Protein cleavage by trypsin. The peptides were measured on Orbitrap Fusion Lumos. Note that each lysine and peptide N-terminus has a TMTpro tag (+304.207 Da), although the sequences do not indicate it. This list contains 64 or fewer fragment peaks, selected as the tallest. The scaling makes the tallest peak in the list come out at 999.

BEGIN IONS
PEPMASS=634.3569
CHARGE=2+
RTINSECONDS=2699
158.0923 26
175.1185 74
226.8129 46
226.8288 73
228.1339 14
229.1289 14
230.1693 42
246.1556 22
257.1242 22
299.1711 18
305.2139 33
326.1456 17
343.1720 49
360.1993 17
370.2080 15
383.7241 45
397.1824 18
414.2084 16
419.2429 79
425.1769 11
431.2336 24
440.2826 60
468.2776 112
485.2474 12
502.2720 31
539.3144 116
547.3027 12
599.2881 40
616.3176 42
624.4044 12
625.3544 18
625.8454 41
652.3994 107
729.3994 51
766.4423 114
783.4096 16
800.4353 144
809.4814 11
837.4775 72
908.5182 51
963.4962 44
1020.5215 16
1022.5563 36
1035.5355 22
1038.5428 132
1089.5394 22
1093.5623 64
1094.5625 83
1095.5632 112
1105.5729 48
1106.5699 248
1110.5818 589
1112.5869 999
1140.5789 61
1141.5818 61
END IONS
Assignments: 800.44 y8, 539.31 b2, 766.44 b4, 468.28 b1, 652.40 b3, 175.12 y1, 837.48 b5, 440.28 a1, 908.52 b6, 729.40 y7, 343.17 y3-NH3, 616.32 y6, 625.85 parent-NH3^2, 599.29 y6-NH3, 1022.56 b7, 305.21 tag ion, 502.27 y5, 158.09 y1-NH3, 431.23 y4, 257.12 NAA internal, 246.16 y2, 299.17 ALN internal, 625.35 parent-H2O^2, 360.20 y3, 414.21 y4-NH3, 783.41 y8-NH3, 370.21 ALNA internal, 229.13 y2-NH3, 485.25 y5-NH3, 624.40 a3, 809.48 a5
Leading candidate: YALNAANAR
Reliability: 99%
Modifications: only the fixed ones
Precursor mass error: -1.0 ppm
Share of listed intensity explained: 33%
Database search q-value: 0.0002
Observed mass: 1266.699 Da